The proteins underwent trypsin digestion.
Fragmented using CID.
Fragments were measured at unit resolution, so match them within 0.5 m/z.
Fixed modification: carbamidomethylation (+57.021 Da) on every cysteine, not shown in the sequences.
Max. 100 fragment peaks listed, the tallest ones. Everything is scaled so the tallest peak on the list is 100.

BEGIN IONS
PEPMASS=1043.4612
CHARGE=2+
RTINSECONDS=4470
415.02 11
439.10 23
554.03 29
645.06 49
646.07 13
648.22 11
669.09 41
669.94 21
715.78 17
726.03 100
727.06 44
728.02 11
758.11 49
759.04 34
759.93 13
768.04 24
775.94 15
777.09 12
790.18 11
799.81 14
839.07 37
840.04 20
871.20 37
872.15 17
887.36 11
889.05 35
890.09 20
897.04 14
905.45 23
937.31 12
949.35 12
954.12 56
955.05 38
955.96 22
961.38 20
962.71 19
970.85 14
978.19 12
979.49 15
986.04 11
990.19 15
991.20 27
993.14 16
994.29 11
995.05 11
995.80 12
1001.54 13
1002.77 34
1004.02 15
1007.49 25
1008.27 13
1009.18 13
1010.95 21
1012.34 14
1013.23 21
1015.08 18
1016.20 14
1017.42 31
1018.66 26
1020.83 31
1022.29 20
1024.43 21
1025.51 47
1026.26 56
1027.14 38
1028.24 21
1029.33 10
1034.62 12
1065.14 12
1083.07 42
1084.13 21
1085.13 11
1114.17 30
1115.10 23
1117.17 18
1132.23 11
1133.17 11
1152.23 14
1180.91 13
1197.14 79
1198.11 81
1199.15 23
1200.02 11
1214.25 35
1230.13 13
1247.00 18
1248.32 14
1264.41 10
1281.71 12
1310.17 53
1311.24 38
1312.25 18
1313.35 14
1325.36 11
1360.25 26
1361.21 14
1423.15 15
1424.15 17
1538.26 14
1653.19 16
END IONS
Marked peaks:
y3 +YEK 439.10
y4 +D 554.03
y5 +N[Deamidated] 669.09
y6 +G 726.03
y7 +L 839.07
y8 +D 954.12
y9 +E 1083.07
y10 +N 1197.14
y11 +L 1310.17
y13 +DL 1538.26
b7 775.94
b8 +L 889.05
b10 +NE 1132.23
b12 +DL 1360.25
y9-18 1065.14
b4-18 415.02
b6-18 645.06
b7-18 758.11
b8-18 871.20
b10-18 1114.17
b6-18 13C 646.07
y5 13C 669.94
y6 13C 727.06
y7 13C 840.04
b8-18 13C 872.15
b8 13C 890.09
y8 13C 955.05
y9 13C 1084.13
b10-18 13C 1115.10
y11 13C 1311.24
b12 13C 1361.21
ID: EFGVDDLLNEDLGN[Deamidated]DYEK [probable]
Molecular formula: C90H132N20O37
Theoretical neutral mass: 2084.9062 Da
Matched intensity: 44%